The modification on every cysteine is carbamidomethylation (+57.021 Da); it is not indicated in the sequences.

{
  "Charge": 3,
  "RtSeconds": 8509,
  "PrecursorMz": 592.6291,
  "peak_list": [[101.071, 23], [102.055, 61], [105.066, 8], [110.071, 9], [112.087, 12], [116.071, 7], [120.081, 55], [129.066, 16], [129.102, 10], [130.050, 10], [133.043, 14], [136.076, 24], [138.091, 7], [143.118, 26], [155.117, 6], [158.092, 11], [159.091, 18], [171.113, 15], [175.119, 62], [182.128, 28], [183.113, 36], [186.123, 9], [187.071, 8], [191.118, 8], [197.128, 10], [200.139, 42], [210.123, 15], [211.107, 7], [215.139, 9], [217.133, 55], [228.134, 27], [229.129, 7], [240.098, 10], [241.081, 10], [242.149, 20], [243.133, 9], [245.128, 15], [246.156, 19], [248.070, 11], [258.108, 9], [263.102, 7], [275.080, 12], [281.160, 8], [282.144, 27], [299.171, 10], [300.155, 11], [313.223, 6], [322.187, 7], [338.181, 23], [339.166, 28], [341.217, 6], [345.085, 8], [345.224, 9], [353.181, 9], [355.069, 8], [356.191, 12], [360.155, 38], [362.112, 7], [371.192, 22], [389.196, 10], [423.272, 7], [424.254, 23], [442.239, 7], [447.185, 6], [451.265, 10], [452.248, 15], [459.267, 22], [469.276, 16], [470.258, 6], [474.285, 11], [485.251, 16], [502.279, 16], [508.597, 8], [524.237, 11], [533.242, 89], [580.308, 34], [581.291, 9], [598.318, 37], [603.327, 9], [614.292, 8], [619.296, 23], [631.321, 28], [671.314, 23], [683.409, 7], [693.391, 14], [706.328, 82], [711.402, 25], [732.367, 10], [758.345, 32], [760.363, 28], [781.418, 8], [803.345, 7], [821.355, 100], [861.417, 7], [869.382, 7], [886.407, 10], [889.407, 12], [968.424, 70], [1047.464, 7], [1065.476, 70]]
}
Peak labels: [(175.12, "y1 +R"), (246.16, "y2 +A"), (345.22, "y3 +V"), (459.27, "y4 +N"), (619.30, "y5 +C"), (706.33, "y6 +S"), (821.36, "y7 +D"), (968.42, "y8 +F"), (1065.48, "y9 +P"), (533.24, "y9 2+"), (228.13, "b2 +QV"), (299.17, "b3 +A"), (356.19, "b4 +G"), (469.28, "b5 +I"), (598.32, "b6 +E"), (711.40, "b7 +L"), (158.09, "y1-NH3"), (229.13, "y2-NH3"), (442.24, "y4-NH3"), (803.35, "y7-H2O"), (1047.46, "y9-H2O"), (524.24, "y9-H2O 2+"), (210.12, "b2-H2O"), (211.11, "b2-NH3"), (281.16, "b3-H2O"), (282.14, "b3-NH3"), (338.18, "b4-H2O"), (339.17, "b4-NH3"), (451.27, "b5-H2O"), (452.25, "b5-NH3"), (580.31, "b6-H2O"), (581.29, "b6-NH3"), (693.39, "b7-H2O"), (101.07, "a1"), (200.14, "a2"), (683.41, "a7"), (129.07, "internal-AG"), (143.12, "internal-VA-CO"), (171.11, "internal-VA"), (215.14, "internal-IE-CO"), (217.13, "internal-PF-CO"), (242.15, "internal-AGI"), (243.13, "internal-IE"), (245.13, "internal-PF"), (248.07, "internal-SC"), (263.10, "internal-FD"), (275.08, "internal-CN"), (300.16, "internal-GIE"), (341.22, "internal-VAGI"), (360.16, "internal-PFD"), (362.11, "internal-SCN"), (371.19, "internal-AGIE"), (447.19, "internal-PFDS"), (102.06, "E immonium"), (112.09, "R-NH3 immonium"), (120.08, "F immonium"), (133.04, "C(cam) immonium")]
Call: QVAGIELPFDSCNVAR - high, 99%
PTMs: only the fixed ones | Monoisotopic mass: 1774.8672 Da | Share of listed intensity explained: 72% | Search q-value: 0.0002

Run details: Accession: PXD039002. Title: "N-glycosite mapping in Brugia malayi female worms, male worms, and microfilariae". Derived from Brugia malayi. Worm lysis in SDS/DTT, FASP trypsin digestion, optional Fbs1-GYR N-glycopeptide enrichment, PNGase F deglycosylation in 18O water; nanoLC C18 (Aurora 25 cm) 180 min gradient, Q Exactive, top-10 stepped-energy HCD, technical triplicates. Sample details: material: whole worms; time: adult male; treatment: PNGase F deglycosylation in 18O water; extract: total tryptic peptides (no enrichment). Protease: trypsin. Instrument = Q Exactive.